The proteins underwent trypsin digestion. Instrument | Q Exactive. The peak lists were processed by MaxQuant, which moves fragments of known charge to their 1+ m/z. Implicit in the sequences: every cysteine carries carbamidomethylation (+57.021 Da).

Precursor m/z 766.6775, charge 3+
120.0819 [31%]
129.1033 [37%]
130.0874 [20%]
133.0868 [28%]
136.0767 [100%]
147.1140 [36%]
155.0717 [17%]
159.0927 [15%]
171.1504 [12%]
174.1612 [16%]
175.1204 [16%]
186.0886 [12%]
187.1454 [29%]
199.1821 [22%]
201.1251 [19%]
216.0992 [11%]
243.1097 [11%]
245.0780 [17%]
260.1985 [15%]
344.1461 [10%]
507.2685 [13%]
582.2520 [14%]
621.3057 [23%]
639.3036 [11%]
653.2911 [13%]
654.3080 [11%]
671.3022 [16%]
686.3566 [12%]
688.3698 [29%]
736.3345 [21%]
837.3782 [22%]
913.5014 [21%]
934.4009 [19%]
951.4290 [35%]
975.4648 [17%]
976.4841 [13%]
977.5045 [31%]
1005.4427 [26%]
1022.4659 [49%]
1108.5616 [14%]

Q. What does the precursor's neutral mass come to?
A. The calculation (m/z − 1.00728) × 3 returns 2297.011 Da.

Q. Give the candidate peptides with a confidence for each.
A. EDLGGQALDDYVANTDNCSLK
Match probability: 0.99

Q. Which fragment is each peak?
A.
147.1140  y1
260.1985  y2
507.2685  y4
621.3057  y5
736.3345  y6
837.3782  y7
951.4290  y8
1022.4659  y9
245.0780  b2
671.3022  b7
129.1033  y1-H2O
130.0874  y1-NH3
934.4009  y8-NH3
1005.4427  y9-NH3
582.2520  b6-H2O
653.2911  b7-H2O
186.0886  GQ internal
201.1251  SL internal
216.0992  NT internal
243.1097  GGQ internal
344.1461  LDD internal
136.0767  imm. Y